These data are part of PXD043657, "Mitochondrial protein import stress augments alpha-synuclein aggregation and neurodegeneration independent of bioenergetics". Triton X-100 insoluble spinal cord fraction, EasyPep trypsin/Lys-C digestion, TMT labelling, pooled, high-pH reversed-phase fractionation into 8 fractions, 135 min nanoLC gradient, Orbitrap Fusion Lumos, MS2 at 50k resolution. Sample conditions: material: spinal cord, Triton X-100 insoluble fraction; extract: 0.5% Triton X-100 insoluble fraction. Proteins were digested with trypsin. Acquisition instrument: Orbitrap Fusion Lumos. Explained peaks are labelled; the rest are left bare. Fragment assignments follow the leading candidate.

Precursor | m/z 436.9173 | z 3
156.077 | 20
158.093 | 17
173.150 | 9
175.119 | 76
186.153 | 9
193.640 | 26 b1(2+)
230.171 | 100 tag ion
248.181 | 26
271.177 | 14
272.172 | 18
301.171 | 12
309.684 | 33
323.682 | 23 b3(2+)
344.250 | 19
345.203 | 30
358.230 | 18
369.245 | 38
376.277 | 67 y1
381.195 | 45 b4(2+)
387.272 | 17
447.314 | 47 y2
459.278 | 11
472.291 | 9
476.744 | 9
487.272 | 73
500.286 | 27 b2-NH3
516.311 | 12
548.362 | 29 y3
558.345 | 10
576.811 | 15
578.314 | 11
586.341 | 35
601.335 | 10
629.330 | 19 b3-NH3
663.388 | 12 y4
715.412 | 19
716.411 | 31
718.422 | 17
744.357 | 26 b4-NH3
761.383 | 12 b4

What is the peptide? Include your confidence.
[TMT6plex]-RMEDTAK[TMT6plex]
Probability correct: 0.99
Competing matches: none found

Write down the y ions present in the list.
y1, y2, y3 and y4.

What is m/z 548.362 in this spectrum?
m/z 548.362 corresponds to y3, i.e. the last 3 residues (TAK), charge 1+.